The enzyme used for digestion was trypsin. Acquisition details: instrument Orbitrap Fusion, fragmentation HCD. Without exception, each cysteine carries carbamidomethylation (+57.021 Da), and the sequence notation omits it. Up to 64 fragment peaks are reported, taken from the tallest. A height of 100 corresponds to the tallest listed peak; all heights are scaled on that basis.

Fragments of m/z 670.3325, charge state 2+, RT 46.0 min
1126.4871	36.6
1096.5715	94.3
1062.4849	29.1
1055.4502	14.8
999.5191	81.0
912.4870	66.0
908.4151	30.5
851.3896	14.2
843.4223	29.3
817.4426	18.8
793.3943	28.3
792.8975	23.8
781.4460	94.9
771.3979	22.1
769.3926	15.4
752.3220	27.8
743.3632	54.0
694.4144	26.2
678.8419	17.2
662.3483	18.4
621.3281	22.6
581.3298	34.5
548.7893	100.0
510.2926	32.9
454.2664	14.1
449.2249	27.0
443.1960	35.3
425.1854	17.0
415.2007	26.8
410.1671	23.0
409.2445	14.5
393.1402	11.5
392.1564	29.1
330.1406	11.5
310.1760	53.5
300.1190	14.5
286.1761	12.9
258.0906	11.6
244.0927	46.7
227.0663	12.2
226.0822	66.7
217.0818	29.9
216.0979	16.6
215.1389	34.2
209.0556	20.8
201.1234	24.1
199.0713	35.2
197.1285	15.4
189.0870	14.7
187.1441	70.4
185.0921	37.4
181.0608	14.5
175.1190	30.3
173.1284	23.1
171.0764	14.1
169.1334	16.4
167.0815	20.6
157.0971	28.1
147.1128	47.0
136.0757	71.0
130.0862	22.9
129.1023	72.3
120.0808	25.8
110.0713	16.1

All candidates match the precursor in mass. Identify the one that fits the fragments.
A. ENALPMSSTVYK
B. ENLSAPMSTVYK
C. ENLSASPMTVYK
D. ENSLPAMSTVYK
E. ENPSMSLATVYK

Chosen: E (ENPSMSLATVYK). The number of matched b and y ions is 7 for A, 7 for B, 7 for C, 7 for D and 12 for E.

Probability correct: 99%
Peak annotations: y1-H2O at 129.1023 | y1-NH3 at 130.0862 | Imm-Y at 136.0757 | y1 at 147.1128 | internal PS-CO at 157.0971 | internal PS-H2O at 167.0815 | internal SL-CO at 173.1284 | internal PS at 185.0921 | internal SL at 201.1234 | a2 at 216.0979 | b2-H2O at 226.0822 | b2-NH3 at 227.0663 | b2 at 244.0927 | internal LAT at 286.1761 | y2 at 310.1760 | y3 at 409.2445 | b4-H2O at 410.1671 | y4 at 510.2926 | y10 2+ at 548.7893 | y5 at 581.3298 | y6 at 694.4144 | y7 at 781.4460 | y8 at 912.4870 | y9 at 999.5191 | y10 at 1096.5715